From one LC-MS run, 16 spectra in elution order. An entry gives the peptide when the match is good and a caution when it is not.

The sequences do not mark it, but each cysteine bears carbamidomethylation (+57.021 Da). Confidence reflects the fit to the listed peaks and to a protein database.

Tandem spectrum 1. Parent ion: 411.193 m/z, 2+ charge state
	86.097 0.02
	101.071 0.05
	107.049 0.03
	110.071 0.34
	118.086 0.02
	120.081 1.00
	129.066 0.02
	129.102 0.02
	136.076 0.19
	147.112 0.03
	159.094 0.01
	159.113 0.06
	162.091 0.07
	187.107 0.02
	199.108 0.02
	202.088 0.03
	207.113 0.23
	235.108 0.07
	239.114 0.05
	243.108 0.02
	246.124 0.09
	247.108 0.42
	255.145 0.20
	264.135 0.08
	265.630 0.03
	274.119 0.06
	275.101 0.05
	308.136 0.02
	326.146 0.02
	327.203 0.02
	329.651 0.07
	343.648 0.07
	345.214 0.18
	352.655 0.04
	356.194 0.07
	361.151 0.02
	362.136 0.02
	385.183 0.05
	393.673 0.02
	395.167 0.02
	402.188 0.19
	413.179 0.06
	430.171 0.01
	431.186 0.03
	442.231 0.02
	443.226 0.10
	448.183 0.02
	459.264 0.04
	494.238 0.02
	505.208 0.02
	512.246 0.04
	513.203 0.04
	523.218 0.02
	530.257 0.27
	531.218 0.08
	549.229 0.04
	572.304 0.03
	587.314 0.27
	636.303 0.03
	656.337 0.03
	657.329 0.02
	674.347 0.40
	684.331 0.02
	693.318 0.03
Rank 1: QYSSTHV
Assignment confidence: firm
Protein's organism: Ramazzottius varieornatus
Residues whose order the peaks leave open: none
Annotation:
110.071 → H immonium
530.257 → y(5)
255.145 → y(2)
136.076 → Y immonium
402.188 → precursor-H2O++
443.226 → y(4)
264.135 → a(2)
356.194 → y(3)
343.648 → b(6)-H2O++
413.179 → int(SSTH)
274.119 → b(2)-H2O
275.101 → b(2)-NH3
101.071 → a(1)
352.655 → b(6)++
549.229 → b(5)-H2O
512.246 → y(5)-H2O
265.630 → y(5)++
693.318 → y(6)
326.146 → int(STH)
361.151 → b(3)-H2O
362.136 → b(3)-NH3
448.183 → b(4)-H2O
308.136 → int(STH-H2O)
118.086 → y(1)

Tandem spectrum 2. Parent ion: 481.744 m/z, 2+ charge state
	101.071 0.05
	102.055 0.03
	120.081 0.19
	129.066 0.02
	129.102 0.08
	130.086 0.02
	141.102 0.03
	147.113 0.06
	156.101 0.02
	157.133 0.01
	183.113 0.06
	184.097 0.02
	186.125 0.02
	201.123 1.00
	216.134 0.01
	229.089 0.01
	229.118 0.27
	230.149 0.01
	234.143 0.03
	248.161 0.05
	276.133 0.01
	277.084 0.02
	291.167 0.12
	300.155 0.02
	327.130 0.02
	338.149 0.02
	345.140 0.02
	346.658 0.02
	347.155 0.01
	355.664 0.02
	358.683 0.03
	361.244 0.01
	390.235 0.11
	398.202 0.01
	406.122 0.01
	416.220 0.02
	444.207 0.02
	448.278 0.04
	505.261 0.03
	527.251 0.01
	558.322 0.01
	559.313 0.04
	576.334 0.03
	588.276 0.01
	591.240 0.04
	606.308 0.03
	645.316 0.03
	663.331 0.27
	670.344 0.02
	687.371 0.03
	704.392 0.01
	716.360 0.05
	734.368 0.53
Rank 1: DLAGTDVGSK
Assignment confidence: firm
Protein's organism: Ramazzottius varieornatus
Residues whose order the peaks leave open: D1-L2
Annotation:
201.123 → a(2)
734.368 → y(8)
229.118 → b(2)
663.331 → y(7)
291.167 → y(3)
390.235 → y(4)
129.102 → y(1)-H2O
147.113 → y(1)
716.360 → y(8)-H2O
101.071 → int(AG-CO)
645.316 → y(7)-H2O
606.308 → y(6)
234.143 → y(2)
505.261 → y(5)
358.683 → y(8)-H2O++
129.066 → int(AG)
130.086 → y(1)-NH3
300.155 → b(3)
345.140 → int(AGTD)
216.134 → y(2)-H2O
Likely co-fragmented peptide: GKM(+15.99)EEFQQSLTK (3+), giving b(2) 186.125, y(2) 248.161, y(3) 361.244, y(4) 448.278, y(5) 576.334, b(5) 591.240, y(6) 704.392

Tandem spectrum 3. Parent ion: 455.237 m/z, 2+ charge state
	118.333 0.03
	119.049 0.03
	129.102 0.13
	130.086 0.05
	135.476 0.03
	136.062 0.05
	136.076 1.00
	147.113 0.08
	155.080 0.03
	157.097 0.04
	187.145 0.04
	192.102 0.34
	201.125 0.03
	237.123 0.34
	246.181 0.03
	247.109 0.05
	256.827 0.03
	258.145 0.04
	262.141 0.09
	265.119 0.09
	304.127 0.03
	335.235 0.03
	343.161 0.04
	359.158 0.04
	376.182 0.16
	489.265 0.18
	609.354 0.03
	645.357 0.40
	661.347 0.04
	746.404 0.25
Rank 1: YTGVLNDK
Assignment confidence: firm
Protein's organism: Ramazzottius varieornatus
Residues whose order the peaks leave open: G3-V4
Annotation:
136.076 → Y immonium
645.357 → y(6)
237.123 → a(2)
746.404 → y(7)
489.265 → y(4)
376.182 → y(3)
129.102 → y(1)-H2O
262.141 → y(2)
265.119 → b(2)
147.113 → y(1)
130.086 → y(1)-NH3
247.109 → b(2)-H2O
157.097 → int(GV)
359.158 → y(3)-NH3
258.145 → int(TGV)
343.161 → int(LND)
304.127 → b(3)-H2O

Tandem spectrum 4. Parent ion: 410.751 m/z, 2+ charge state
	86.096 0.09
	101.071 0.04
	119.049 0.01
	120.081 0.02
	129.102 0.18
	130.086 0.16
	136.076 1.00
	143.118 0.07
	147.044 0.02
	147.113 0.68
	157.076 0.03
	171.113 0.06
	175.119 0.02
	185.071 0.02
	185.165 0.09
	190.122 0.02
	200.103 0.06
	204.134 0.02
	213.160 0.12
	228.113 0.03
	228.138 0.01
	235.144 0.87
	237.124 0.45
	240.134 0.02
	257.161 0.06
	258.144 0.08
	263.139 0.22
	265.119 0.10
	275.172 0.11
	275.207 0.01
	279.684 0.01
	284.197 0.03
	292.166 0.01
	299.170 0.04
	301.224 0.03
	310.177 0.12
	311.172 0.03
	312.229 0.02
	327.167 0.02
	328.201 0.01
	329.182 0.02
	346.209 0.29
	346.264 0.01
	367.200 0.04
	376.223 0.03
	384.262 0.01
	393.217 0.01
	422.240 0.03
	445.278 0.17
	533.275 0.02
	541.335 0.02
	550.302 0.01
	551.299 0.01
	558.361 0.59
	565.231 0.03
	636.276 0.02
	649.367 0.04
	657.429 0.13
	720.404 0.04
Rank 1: YVLVAQK
Assignment confidence: firm
Protein's organism: Ramazzottius varieornatus
Residues whose order the peaks leave open: none
Annotation:
136.076 → Y immonium
235.144 → a(2)
147.113 → y(1)
558.361 → y(5)
346.209 → y(3)
263.139 → b(2)
129.102 → y(1)-H2O
445.278 → y(4)
130.086 → y(1)-NH3
657.429 → y(6)
213.160 → int(VL)
275.172 → y(2)
86.096 → L/I immonium
185.165 → int(VL-CO)
258.144 → y(2)-NH3
143.118 → int(VA-CO)
200.103 → int(AQ)
171.113 → int(VA)
257.161 → y(2)-H2O
101.071 → Q immonium
299.170 → int(VAQ)
284.197 → int(LVA)
376.223 → b(3)
541.335 → y(5)-NH3
312.229 → int(VLV)
329.182 → y(3)-NH3
279.684 → y(5)++

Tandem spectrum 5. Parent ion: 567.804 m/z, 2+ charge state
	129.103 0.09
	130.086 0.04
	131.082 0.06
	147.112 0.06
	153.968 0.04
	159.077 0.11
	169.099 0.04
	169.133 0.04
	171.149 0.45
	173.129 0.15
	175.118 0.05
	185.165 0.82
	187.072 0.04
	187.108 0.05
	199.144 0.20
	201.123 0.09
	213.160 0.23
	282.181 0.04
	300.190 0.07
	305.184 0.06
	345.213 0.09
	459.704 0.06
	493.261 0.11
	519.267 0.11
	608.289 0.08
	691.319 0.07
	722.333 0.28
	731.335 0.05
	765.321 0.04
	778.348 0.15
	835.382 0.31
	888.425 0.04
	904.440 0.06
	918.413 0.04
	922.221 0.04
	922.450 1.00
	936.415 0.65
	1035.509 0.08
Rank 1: VISLNDTSGTK
Assignment confidence: firm
Protein's organism: Ramazzottius varieornatus
Residues whose order the peaks leave open: V1-I2, T7-S8, G9-T10
Annotation:
922.450 → y(9)
185.165 → a(2)
722.333 → y(7)
213.160 → b(2)
173.129 → int(IS-CO)
159.077 → int(GT)
493.261 → y(5)
201.123 → int(IS)
129.103 → y(1)-H2O
608.289 → y(6)
300.190 → b(3)
147.112 → y(1)
904.440 → y(9)-H2O
131.082 → int(GT-CO)
305.184 → y(3)
130.086 → y(1)-NH3
282.181 → b(3)-H2O

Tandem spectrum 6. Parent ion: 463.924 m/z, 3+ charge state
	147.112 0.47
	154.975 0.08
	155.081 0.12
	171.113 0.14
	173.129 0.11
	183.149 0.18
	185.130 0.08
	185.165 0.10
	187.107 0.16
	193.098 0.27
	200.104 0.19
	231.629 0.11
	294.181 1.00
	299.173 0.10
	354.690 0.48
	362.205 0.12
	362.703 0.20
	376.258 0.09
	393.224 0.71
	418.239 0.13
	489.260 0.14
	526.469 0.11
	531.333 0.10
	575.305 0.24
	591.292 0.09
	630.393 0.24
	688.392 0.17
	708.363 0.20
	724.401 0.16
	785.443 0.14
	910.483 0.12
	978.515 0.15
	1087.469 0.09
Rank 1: unknown

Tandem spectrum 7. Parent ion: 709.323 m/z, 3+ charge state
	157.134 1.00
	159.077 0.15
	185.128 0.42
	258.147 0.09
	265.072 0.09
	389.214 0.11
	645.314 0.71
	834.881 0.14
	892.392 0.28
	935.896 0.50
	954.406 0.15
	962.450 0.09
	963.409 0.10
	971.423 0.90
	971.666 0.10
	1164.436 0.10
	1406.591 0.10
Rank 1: ALASDNFGREDGDNQFNQK
Assignment confidence: good
Protein's organism: Ramazzottius varieornatus
Residues whose order the peaks leave open: A1-L2, N6-F16, N17-K19
Annotation:
157.134 → a(2)
971.423 → y(17)++
935.896 → y(16)++
185.128 → b(2)
892.392 → y(15)++
159.077 → int(AS)
834.881 → y(14)++
389.214 → y(3)
258.147 → y(2)-NH3

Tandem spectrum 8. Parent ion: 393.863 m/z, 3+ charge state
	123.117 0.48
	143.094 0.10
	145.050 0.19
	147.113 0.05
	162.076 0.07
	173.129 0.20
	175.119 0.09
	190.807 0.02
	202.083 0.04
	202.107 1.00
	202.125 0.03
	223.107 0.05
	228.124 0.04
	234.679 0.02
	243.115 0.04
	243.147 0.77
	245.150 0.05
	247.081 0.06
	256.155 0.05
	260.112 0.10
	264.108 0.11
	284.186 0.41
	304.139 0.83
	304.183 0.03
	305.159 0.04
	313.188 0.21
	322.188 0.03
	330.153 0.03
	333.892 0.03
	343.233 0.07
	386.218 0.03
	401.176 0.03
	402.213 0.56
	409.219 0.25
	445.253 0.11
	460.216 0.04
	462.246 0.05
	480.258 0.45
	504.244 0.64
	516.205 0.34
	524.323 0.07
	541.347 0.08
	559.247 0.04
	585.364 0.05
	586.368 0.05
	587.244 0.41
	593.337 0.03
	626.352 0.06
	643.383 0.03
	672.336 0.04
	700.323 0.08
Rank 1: DREDALASFR
Assignment confidence: firm
Residues whose order the peaks leave open: D1-E3
Annotation:
480.258 → y(4)
587.244 → b(5)
516.205 → b(4)
409.219 → y(3)
175.119 → y(1)
700.323 → b(6)
462.246 → y(4)-H2O
305.159 → y(2)-NH3
559.247 → a(5)
401.176 → b(3)
593.337 → y(5)
322.188 → y(2)

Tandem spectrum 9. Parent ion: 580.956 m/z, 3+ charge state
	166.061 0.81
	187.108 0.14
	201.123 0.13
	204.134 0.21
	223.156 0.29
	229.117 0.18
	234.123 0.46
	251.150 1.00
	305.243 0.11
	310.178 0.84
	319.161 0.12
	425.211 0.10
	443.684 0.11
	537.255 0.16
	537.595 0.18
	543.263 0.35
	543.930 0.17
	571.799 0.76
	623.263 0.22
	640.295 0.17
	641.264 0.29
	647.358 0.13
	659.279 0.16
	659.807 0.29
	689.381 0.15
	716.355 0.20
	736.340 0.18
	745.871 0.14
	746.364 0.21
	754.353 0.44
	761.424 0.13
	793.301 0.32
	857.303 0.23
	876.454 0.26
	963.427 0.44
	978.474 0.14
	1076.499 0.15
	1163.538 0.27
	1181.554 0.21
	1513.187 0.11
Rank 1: IHLDVSIGEHTNDYK
Assignment confidence: good
Protein's organism: Ramazzottius varieornatus
Residues whose order the peaks leave open: L3-V5, G8-H10, T11-N12, Y14-K15
Annotation:
251.150 → b(2)
310.178 → y(2)
963.427 → y(8)
543.263 → y(14)+++
223.156 → a(2)
1163.538 → y(10)
623.263 → y(5)-NH3
716.355 → b(13)++
640.295 → y(5)
1076.499 → y(9)
745.871 → y(13)++
647.358 → b(6)-H2O
425.211 → y(3)

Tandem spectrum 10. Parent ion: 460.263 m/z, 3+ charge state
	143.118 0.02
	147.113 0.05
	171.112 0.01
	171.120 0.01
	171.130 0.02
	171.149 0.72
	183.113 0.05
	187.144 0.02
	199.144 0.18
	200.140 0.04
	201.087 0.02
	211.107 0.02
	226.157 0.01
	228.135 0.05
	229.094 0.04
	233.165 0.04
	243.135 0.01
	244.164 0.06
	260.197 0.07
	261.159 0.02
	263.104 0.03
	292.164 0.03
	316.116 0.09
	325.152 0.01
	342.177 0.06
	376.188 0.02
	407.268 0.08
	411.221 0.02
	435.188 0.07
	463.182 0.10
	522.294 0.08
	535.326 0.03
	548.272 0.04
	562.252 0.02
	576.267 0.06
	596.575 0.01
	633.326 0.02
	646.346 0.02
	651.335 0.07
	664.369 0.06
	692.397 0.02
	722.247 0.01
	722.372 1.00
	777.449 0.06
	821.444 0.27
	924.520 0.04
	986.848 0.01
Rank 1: LNNLFIEYKPK
Assignment confidence: good
Protein's organism: Ramazzottius varieornatus
Residues whose order the peaks leave open: L1-N2, Y8-K9
Annotation:
664.369 → y(5)
777.449 → y(6)
244.164 → y(2)
342.177 → b(3)
147.113 → y(1)
228.135 → b(2)
200.140 → a(2)
924.520 → y(7)
535.326 → y(4)
646.346 → y(5)-H2O
211.107 → b(2)-NH3
325.152 → b(3)-NH3
226.157 → y(2)-H2O

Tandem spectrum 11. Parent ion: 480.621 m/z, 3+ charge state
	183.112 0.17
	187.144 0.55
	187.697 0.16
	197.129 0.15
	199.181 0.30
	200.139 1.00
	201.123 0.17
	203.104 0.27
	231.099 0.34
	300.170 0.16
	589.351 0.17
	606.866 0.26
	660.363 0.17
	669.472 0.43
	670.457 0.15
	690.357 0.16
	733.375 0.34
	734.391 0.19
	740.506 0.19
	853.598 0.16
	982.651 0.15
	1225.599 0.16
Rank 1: no peptide assigned

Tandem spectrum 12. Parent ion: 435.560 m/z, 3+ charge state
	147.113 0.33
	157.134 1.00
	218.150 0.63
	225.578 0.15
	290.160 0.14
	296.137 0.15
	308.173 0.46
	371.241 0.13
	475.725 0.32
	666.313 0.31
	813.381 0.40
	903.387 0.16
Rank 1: ALGLHFFGEDAK
Assignment confidence: good
Protein's organism: Ramazzottius varieornatus
Residues whose order the peaks leave open: A1-L4, F7-D10
Annotation:
157.134 → a(2)
218.150 → y(2)
308.173 → int(GLH)
813.381 → y(7)
147.113 → y(1)
475.725 → y(8)++
666.313 → y(6)

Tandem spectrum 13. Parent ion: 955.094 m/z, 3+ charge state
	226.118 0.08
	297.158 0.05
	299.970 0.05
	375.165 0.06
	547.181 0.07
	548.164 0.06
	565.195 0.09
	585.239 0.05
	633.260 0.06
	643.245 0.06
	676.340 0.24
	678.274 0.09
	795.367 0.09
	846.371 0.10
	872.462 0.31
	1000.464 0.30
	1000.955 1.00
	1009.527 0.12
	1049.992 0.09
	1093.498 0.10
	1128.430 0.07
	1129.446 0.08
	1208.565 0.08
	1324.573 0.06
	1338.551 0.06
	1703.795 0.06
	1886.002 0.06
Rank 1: SSEM(+15.99)NISVPQADGDFMEHPVPEQFR
Assignment confidence: good
Protein's organism: Ramazzottius varieornatus
Residues whose order the peaks leave open: S1-N5, P9-E17, P19-V20, P21-R25
Annotation:
872.462 → y(7)
1000.464 → y(17)++
676.340 → y(5)
1009.527 → y(8)
1093.498 → y(19)++
846.371 → b(8)-H2O
678.274 → b(6)
1049.992 → y(18)++
565.195 → b(5)
226.118 → int(PQ)
547.181 → b(5)-H2O
548.164 → b(5)-NH3
297.158 → int(PQA)

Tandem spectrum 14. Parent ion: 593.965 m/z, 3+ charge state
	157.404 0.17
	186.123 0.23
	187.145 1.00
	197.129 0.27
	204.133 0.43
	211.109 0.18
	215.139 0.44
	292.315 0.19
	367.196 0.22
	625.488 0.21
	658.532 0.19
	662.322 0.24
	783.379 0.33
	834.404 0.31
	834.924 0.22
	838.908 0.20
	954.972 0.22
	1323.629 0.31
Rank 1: ITLESEDHLLDFYGK
Assignment confidence: good
Protein's organism: Ramazzottius varieornatus
Residues whose order the peaks leave open: I1-T2, L3-E4, S5-F12, G14-K15
Annotation:
187.145 → a(2)
215.139 → b(2)
204.133 → y(2)
783.379 → y(13)++
1323.629 → y(11)
197.129 → b(2)-H2O
662.322 → y(11)++
186.123 → y(2)-H2O
367.196 → y(3)

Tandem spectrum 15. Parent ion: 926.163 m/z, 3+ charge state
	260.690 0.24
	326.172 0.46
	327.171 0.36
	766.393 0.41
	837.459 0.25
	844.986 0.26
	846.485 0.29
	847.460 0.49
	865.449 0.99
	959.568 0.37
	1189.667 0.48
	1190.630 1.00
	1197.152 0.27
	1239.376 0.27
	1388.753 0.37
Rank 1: EPRPSQAVPLDPTQATEIEGVLSTLK
Assignment confidence: good
Protein's organism: Ramazzottius varieornatus
Residues whose order the peaks leave open: E1-A7, P9-D11, P12-T13, Q14-A15, T16-E17, E19-K26
Annotation:
1190.630 → b(11)
865.449 → b(8)
1189.667 → y(11)
326.172 → int(PLD)
766.393 → b(7)
959.568 → y(9)
1388.753 → y(13)
846.485 → y(8)
837.459 → a(8)

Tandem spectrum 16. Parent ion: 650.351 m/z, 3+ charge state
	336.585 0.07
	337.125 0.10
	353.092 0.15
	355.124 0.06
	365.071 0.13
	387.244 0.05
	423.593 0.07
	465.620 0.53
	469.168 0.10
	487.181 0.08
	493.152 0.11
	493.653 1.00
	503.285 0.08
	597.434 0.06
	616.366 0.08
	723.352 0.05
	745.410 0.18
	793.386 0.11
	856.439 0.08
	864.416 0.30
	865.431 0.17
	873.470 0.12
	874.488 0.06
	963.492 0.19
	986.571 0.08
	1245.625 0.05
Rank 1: EVDHQLAAVLQEINELK
Assignment confidence: good
Protein's organism: Ramazzottius varieornatus
Residues whose order the peaks leave open: E1-A7, N14-K17
Annotation:
864.416 → b(8)
963.492 → b(9)
745.410 → y(6)
873.470 → y(7)
793.386 → b(7)
856.439 → y(7)-NH3
503.285 → y(4)
616.366 → y(5)

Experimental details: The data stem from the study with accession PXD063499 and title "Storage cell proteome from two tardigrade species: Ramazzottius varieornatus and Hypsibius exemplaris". Species listed for the study: Ramazzottius varieornatus and Hypsibius exemplaris. Storage cells from 100 starved adults per replicate isolated in HBSS, filtered (35 µm), processed with iST kit (lysis, trypsin digestion); nanoLC C18 120 min gradient, Orbitrap Exploris 480 with FAIMS (CV -45/-60), DDA HCD. Sample conditions: material: storage cells; treatment: starved 48 h. The digestion used trypsin. Setup: Orbitrap Exploris 480, HCD.